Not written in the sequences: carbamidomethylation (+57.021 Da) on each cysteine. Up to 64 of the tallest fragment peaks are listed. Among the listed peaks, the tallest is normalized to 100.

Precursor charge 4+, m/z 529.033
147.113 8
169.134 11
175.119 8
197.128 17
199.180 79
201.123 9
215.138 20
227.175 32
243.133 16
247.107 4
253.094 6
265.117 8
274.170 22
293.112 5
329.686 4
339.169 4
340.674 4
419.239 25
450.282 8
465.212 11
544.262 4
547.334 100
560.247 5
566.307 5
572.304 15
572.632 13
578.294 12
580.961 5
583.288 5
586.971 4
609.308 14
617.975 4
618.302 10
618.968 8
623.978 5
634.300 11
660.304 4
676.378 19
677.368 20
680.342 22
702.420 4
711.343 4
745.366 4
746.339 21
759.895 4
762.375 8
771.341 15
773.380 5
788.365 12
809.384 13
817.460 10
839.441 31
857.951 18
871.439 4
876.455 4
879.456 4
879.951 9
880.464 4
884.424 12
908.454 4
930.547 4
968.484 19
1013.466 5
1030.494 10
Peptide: [Carbamyl]-LLEPVDHGKIEYEPFRK
How sure: 99%
Competing matches: none close
Mods: carbamylation on the N-terminus
Formula: C97H149N25O28
Calculated mass: 2112.1004 Da
Backbone bonds with an ion: 8 of 16
Organism: Homo sapiens
Annotation: y1 at 147.11, y4++ at 274.17, y5-H2O++ at 329.69, y3 at 450.28, y4 at 547.33, y14+++ at 572.30, y5 at 676.38, y12++ at 759.90, y6 at 839.44, y14++ at 857.95, y7 at 968.48

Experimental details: The sample under study is from Homo sapiens. Sample details: strain: LoVo. Proteins were proteolysed with trypsin. Peptides were fragmented with HCD.